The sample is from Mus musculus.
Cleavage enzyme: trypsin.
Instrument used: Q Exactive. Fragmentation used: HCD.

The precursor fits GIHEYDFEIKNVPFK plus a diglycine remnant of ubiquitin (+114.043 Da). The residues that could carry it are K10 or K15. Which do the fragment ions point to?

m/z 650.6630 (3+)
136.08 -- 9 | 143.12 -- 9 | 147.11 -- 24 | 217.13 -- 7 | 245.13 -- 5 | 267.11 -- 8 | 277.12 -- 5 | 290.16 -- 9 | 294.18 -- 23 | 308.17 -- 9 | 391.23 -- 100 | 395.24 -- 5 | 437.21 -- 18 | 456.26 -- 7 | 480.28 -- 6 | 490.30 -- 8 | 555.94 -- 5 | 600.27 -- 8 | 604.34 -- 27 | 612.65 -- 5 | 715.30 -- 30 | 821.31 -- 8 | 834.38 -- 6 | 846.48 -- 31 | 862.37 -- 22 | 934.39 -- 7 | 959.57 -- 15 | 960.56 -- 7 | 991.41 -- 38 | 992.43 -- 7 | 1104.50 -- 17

The modification resides on K10; written in full, GIHEYDFEIK(+114.04)NVPFK. The evidence from y1 at 147.11, y2 at 294.18 and y3 at 391.23 fits K10 and not K15.

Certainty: firm
Peaks accounted for:
mz,ion
136.08,imm. Y
143.12,a2
147.11,y1
217.13,int. PF-CO
245.13,int. PF
267.11,int. HE
277.12,int. FE
290.16,b3-H2O
294.18,y2
308.17,b3
391.23,y3
437.21,b4
456.26,int. K(+114.04)NV
480.28,y7++
490.30,y4
600.27,b5
604.34,y5
715.30,b6
834.38,a7
846.48,y6
862.37,b7
959.57,y7
991.41,b8
1104.50,b9